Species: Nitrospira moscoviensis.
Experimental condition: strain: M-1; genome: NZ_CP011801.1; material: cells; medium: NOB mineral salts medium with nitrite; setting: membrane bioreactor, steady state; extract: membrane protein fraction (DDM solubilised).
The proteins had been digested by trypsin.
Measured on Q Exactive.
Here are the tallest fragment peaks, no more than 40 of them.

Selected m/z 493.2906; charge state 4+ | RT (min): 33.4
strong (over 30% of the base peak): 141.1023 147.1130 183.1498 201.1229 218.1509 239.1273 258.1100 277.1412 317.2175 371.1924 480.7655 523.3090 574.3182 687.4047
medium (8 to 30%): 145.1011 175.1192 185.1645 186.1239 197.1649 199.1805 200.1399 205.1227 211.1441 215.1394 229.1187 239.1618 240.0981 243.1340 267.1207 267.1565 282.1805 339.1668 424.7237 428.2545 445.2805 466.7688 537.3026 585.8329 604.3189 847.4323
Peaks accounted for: 141.1023 -> b2-H2O^2; 147.1130 -> y1; 183.1498 -> int LP-CO; 186.1239 -> b1; 200.1399 -> y2-H2O; 201.1229 -> y2-NH3; 211.1441 -> int LP; 215.1394 -> int LE-CO; 218.1509 -> y2; 229.1187 -> int DL; 240.0981 -> int EQ-H2O; 243.1340 -> int LE; 258.1100 -> int EQ; 282.1805 -> b2-NH3; 317.2175 -> y3; 371.1924 -> int LEQ; 428.2545 -> y4-NH3; 445.2805 -> y4; 480.7655 -> b8^2; 537.3026 -> b9^2; 574.3182 -> y5; 585.8329 -> b10^2; 604.3189 -> b5; 687.4047 -> y6; 847.4323 -> b7
Possible identities: {"[Carbamidomethyl]-KISSMKDLLPILEQVAK": "moderate, 70%", "K[Carbamidomethyl]ISSMKDLLPILEQVAK": "very low, 15%"}
Too few site-determining ions to place the modification firmly.
Neutral mass: 1969.133 Da